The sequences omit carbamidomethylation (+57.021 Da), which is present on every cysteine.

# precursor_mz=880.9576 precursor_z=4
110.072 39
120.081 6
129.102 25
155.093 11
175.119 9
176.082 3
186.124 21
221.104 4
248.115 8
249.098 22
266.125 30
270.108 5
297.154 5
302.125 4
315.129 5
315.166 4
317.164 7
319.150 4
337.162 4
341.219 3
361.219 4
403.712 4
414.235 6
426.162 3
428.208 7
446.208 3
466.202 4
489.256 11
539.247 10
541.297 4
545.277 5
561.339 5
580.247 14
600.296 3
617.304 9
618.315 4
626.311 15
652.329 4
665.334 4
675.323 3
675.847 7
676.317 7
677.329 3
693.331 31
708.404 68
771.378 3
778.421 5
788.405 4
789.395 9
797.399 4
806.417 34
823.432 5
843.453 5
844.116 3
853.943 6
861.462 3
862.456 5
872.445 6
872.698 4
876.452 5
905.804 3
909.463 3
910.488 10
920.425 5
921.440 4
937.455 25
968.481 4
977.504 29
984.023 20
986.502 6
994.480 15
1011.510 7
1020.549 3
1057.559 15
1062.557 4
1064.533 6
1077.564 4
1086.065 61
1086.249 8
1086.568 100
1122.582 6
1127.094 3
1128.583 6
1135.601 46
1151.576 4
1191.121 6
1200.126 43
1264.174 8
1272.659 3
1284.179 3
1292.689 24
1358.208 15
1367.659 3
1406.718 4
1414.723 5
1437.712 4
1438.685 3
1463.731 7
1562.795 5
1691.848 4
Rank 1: HQAENLLMGKEVGFFIIRASQSSPGDFSISVR
ID confidence: 99%
Explained intensity: 82%
Protein's organism: Homo sapiens
Observed mass: 3519.801 Da
Peak assignments:
* 175.119 = y_1
* 361.219 = y_3
* 561.339 = y_5
* 708.404 = y_6
* 823.432 = y_7
* 977.504 = y_9
* 489.256 = y_9²⁺
* 1064.533 = y_10
* 1151.576 = y_11
* 1437.712 = y_14
* 797.399 = y_15²⁺
* 853.943 = y_16²⁺
* 910.488 = y_17²⁺
* 984.023 = y_18²⁺
* 1057.559 = y_19²⁺
* 1086.065 = y_20²⁺
* 1135.601 = y_21²⁺
* 1200.126 = y_22²⁺
* 1264.174 = y_23²⁺
* 1292.689 = y_24²⁺
* 1358.208 = y_25²⁺
* 905.804 = y_25³⁺
* 1128.583 = y_31³⁺
* 266.125 = b_2
* 337.162 = b_3
* 466.202 = b_4
* 580.247 = b_5
* 693.331 = b_6
* 806.417 = b_7
* 403.712 = b_7²⁺
* 937.455 = b_8
* 994.480 = b_9
* 1122.582 = b_10
* 626.311 = b_11²⁺
* 675.847 = b_12²⁺
* 1272.659 = b_23²⁺
* 1077.564 = y_20-NH3²⁺
* 1127.094 = y_21-NH3²⁺
* 1191.121 = y_22-H2O²⁺
* 1284.179 = y_24-NH3²⁺
* 248.115 = b_2-H2O
* 249.098 = b_2-NH3
* 319.150 = b_3-H2O
* 675.323 = b_6-H2O
* 788.405 = b_7-H2O
* 789.395 = b_7-NH3
* 920.425 = b_8-NH3
* 617.304 = b_11-H2O²⁺
* 665.334 = a_6
* 778.421 = a_7
* 909.463 = a_8
* 876.452 = precursor-H2O⁴⁺
* 186.124 = internal GK
* 270.108 = internal PGD
* 297.154 = internal GKE-H2O
* 315.129 = internal AEN
* 315.166 = internal GKE
* 317.164 = internal MGK
* 341.219 = internal NLL
* 414.235 = internal GKEV
* 446.208 = internal MGKE
* 110.072 = imm. H
* 120.081 = imm. F
* 1086.568 = y_20²⁺+i

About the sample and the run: Species: Homo sapiens. Protease for the digest: trypsin. Fragmentation mode: HCD.